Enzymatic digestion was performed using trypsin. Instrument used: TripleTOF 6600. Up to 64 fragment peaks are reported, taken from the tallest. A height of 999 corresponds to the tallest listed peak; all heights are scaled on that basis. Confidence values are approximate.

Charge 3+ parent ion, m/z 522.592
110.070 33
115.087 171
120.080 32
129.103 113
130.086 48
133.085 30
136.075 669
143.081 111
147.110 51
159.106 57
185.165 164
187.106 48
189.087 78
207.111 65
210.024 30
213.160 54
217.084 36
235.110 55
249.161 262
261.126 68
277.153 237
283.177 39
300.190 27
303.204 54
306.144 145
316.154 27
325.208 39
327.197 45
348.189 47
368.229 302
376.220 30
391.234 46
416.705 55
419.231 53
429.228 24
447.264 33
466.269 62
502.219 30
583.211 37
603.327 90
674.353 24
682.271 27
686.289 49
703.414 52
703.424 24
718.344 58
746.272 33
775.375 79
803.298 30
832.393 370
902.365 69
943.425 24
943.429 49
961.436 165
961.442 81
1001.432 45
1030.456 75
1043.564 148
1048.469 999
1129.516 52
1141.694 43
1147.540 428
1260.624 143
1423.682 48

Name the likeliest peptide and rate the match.
AAYLVSEGGDHYGVK [0.99]

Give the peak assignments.
110.070 is immonium H | 115.087 is a2 | 129.103 is y1-H2O | 130.086 is y1-NH3 | 136.075 is immonium Y | 143.081 is b2 | 185.165 is int(LV-CO) | 187.106 is int(VS) | 189.087 is int(SE-CO) | 213.160 is int(LV) | 217.084 is int(SE) | 235.110 is int(AY) | 249.161 is int(YL-CO) | 277.153 is int(YL) | 300.190 is int(LVS) | 303.204 is y3 | 306.144 is b3 | 348.189 is int(AYL) | 391.234 is a4 | 416.705 is y8^2+ | 419.231 is b4 | 447.264 is int(AYLV) | 466.269 is y4 | 603.327 is y5 | 718.344 is y6 | 775.375 is y7 | 832.393 is y8 | 943.429 is y9-H2O | 961.436 is y9 | 1030.456 is y10-H2O | 1048.469 is y10 | 1129.516 is y11-H2O | 1147.540 is y11 | 1260.624 is y12 | 1423.682 is y13

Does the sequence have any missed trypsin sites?
No missed sites.